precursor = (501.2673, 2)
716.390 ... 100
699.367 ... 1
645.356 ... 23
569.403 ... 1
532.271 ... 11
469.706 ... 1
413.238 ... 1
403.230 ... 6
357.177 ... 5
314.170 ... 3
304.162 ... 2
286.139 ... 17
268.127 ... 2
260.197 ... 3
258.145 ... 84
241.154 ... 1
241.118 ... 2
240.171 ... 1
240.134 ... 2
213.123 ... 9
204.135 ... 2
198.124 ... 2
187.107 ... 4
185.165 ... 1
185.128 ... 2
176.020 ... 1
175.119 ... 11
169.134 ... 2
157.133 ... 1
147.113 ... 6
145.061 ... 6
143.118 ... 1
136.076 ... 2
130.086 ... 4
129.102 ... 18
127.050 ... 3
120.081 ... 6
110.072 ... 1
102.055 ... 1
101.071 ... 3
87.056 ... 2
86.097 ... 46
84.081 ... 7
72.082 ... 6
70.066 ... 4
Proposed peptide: D(+57.02)IALEVER 0.50; alternatively (+57.02)-DIALEVER 0.20
The site of the modification is ambiguous.
Annotated peaks for the first candidate:
m/z 175.12: y1 +R
m/z 304.16: y2 +E
m/z 403.23: y3 +V
m/z 532.27: y4 +E
m/z 645.36: y5 +L
m/z 716.39: y6 +A
m/z 286.14: b2 +D(+57.02)I
m/z 357.18: b3 +A
m/z 699.37: y6-NH3
m/z 268.13: b2-H2O
m/z 145.06: a1
m/z 258.15: a2
m/z 157.13: internal IA-CO
m/z 185.13: internal IA
m/z 314.17: internal ALE
m/z 413.24: internal ALEV
m/z 72.08: immonium V
m/z 86.10: immonium L/I
m/z 102.06: immonium E

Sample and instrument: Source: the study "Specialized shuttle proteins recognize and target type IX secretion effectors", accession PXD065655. The sample analysed here came from Flavobacterium johnsoniae. Recorded for this sample: strain: CJ1827 (streptomycin-resistant derivative of ATCC 17061); material: cell lysate; medium: Casitone Yeast Extract (CYE); extract: anti-GFP co-immunoprecipitation after DSSO cross-linking. The protein sample was treated with trypsin for digestion. Analysis was carried out on Q Exactive Plus. Note that fragments of known charge are reported as if singly charged.